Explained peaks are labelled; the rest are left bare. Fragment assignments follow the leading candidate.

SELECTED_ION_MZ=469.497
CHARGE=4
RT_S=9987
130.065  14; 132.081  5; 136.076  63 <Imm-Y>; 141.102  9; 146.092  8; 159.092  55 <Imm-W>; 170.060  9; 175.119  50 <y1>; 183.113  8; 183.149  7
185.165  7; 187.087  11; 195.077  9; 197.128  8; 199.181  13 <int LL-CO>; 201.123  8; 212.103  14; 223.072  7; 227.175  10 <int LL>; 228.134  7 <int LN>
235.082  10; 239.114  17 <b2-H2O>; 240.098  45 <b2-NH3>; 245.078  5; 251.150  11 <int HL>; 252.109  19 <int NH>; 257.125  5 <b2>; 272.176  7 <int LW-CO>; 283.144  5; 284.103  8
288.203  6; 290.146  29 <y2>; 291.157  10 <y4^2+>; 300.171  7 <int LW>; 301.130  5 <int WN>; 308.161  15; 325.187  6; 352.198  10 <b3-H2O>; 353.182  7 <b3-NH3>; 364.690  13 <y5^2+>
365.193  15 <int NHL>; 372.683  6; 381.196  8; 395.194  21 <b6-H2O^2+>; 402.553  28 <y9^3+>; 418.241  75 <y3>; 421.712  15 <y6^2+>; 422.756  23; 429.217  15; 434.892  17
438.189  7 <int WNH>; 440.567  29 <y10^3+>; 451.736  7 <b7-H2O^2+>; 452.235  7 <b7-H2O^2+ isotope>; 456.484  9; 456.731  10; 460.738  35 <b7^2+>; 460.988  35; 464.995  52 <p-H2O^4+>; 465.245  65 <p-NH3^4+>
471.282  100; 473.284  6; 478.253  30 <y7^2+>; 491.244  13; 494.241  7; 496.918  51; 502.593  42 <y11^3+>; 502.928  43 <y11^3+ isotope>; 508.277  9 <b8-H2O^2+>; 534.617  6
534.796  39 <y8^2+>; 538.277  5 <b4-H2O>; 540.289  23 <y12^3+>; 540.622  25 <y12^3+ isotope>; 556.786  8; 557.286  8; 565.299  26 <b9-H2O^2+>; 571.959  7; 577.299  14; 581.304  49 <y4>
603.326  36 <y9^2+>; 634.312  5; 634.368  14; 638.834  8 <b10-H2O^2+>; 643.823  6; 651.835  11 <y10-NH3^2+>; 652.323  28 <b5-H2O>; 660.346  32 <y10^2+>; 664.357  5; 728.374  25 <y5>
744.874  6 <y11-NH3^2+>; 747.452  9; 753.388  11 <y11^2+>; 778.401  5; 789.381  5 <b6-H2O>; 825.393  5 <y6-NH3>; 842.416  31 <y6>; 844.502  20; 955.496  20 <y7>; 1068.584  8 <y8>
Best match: QQLWNHLLNFYKDR [0.99]
Theoretical neutral mass: 1873.9588 Da; Explained intensity: 68%; Backbone bonds with an ion: 12 of 13; Stretches of unproven order: none

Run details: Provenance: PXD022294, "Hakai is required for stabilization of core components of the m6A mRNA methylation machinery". In terms of species, the sample is from Drosophila melanogaster. The proteins had been digested by trypsin. Spectra were recorded on Q Exactive Plus using HCD fragmentation.